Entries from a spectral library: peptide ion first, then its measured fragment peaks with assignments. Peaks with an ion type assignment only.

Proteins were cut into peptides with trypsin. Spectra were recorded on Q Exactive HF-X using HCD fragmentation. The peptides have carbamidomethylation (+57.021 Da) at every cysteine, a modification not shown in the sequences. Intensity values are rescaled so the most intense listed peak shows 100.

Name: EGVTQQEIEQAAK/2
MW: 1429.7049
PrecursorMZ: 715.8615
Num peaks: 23
101.071 28 immonium Q
129.102 100 y1-H2O
130.086 30 y1-NH3
147.112 57 y1
169.060 18 b2-H2O
187.070 67 b2
200.139 25 y2-H2O
201.122 59 y2-NH3
218.149 31 y2
258.144 21 a3
268.128 21 b3-H2O
286.138 22 b3
289.186 26 y3
369.173 44 b4-H2O
417.240 31 y4
546.283 47 y5
659.360 52 y6
771.399 18 y7-NH3
788.408 41 y7
899.440 42 y8-NH3
916.458 57 y8
1027.494 30 y9-NH3
1145.564 38 y10
Est. probability: 99%

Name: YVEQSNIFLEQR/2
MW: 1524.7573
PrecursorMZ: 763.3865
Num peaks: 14
120.081 70 immonium F
136.076 100 immonium Y
175.119 45 y1
216.098 48 int. QS
235.144 77 a2
263.140 37 b2
303.176 19 y2
432.218 18 y3
692.371 36 y5
805.457 17 y6
919.492 29 y7
1006.519 37 y8
1134.582 16 y9
1263.623 49 y10
Est. probability: 99%

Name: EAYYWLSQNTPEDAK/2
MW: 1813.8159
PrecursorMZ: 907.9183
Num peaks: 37
129.102 14 y1-H2O
130.086 9 y1-NH3
136.076 100 immonium Y
147.112 13 y1
159.091 18 immonium W
173.092 12 a2
201.087 44 b2
216.097 9 int. SQ
218.149 17 y2
299.139 17 int. YY-CO
322.153 9 int. YW-CO
327.133 8 int. YY
333.175 10 y3
346.139 13 b3-H2O
350.150 21 int. YW
364.149 48 b3
413.168 7 int. PEDA
431.189 7 int. SQNT
499.220 9 a4
509.201 11 b4-H2O
527.210 6 b4
541.259 7 y5-H2O
559.272 80 y5
660.317 12 y6
695.278 10 b5-H2O
713.289 10 b5
774.358 15 y7
826.371 7 b6
885.392 12 y8-NH3
902.408 10 y8
971.426 6 y9-H2O
972.423 11 y9-NH3
989.454 69 y9
1085.504 9 y10-NH3
1102.537 51 y10
1288.621 41 y11
1451.670 11 y12
Est. probability: 99%